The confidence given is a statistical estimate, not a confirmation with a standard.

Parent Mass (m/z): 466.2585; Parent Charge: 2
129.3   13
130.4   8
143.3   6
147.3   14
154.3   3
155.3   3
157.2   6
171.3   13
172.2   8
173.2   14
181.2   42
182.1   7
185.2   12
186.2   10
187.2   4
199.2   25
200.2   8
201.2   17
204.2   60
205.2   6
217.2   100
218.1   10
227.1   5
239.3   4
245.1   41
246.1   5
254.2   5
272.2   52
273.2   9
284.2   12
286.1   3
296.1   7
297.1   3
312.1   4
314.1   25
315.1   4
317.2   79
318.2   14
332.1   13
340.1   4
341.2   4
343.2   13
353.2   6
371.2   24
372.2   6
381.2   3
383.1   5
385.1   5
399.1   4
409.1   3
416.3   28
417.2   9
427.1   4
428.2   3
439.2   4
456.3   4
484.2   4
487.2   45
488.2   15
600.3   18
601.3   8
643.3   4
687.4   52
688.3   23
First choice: DESLAVLGK - firm
Elemental formula: C40H70N10O15
Calculated mass: 930.5022 Da
Share of listed intensity explained: 55%
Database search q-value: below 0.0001
Species: Trichodesmium erythraeum
Labelled peaks:
129.3   13 [unknown]
130.4   8 [unknown]
143.3   6 [unknown]
147.3   14 [y1+]
154.3   3 [unknown]
155.3   3 [unknown]
157.2   6 [unknown]
171.3   13 [unknown]
172.2   8 [unknown]
173.2   14 [unknown]
181.2   42 [unknown]
182.1   7 [unknown]
185.2   12 [unknown]
186.2   10 [unknown]
187.2   4 [unknown]
199.2   25 [unknown]
200.2   8 [unknown]
201.2   17 [unknown]
204.2   60 [y2+]
205.2   6 [unknown]
217.2   100 [a2+]
218.1   10 [unknown]
227.1   5 [b2-H2O+]
239.3   4 [unknown]
245.1   41 [b2+]
246.1   5 [unknown]
254.2   5 [unknown]
272.2   52 [unknown]
273.2   9 [unknown]
284.2   12 [unknown]
286.1   3 [unknown]
296.1   7 [unknown]
297.1   3 [unknown]
312.1   4 [unknown]
314.1   25 [b3-H2O+]
315.1   4 [unknown]
317.2   79 [y3+]
318.2   14 [unknown]
332.1   13 [b3+]
340.1   4 [unknown]
341.2   4 [unknown]
343.2   13 [unknown]
353.2   6 [unknown]
371.2   24 [unknown]
372.2   6 [unknown]
381.2   3 [unknown]
383.1   5 [unknown]
385.1   5 [unknown]
399.1   4 [unknown]
409.1   3 [unknown]
416.3   28 [y4+]
417.2   9 [y4+ iso1]
427.1   4 [b4-H2O+]
428.2   3 [unknown]
439.2   4 [unknown]
456.3   4 [unknown]
484.2   4 [unknown]
487.2   45 [y5+]
488.2   15 [y5+ iso1]
600.3   18 [y6+]
601.3   8 [y6+ iso1]
643.3   4 [unknown]
687.4   52 [y7+]
688.3   23 [y7+ iso1]

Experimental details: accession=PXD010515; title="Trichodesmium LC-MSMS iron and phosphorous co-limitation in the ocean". The sample is from Trichodesmium erythraeum IMS101. Sample conditions: strain: IMS101. The protease used was trypsin. Mass spectrometer: Orbitrap Fusion. Fragments were measured at unit resolution, so match them within 0.5 m/z.